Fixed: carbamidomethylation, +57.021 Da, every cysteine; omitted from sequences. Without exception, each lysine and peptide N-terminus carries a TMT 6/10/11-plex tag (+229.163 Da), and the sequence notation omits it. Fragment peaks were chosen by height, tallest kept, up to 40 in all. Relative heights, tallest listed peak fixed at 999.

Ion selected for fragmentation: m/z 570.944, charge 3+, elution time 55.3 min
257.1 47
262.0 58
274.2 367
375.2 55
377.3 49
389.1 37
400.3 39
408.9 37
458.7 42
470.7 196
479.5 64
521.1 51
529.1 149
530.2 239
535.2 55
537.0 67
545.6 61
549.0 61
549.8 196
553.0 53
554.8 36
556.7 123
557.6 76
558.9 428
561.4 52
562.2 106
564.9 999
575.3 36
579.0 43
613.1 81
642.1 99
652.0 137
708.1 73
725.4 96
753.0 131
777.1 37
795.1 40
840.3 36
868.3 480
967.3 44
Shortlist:
1) YEVSSYTDQFSR, confident, 99%
Formula: C73[13C]4H112N17[15N]O26; Calculated mass: 1709.8100 Da; Bond coverage: 7 of 11; From protein: Tight junction protein 1 (Tjp1, P39447); Neutral mass: 1709.810 Da
Assignments: 262.0 (y2) | 408.9 (y3) | 458.7 (y7++) | 470.7 (b6-H2O++) | 479.5 (b6++) | 521.1 (b7-H2O++) | 530.2 (b7++) | 545.6 (y9++) | 564.9 (precursor-H2O+++) | 652.0 (y5) | 708.1 (b4) | 725.4 (b10++) | 753.0 (y6) | 777.1 (b5-H2O) | 795.1 (b5)

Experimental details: The sample derives from Mus musculus. Digest: trypsin. Tandem mass spectra were obtained by CID. Low-resolution MS/MS; allow 0.5 m/z on fragment masses.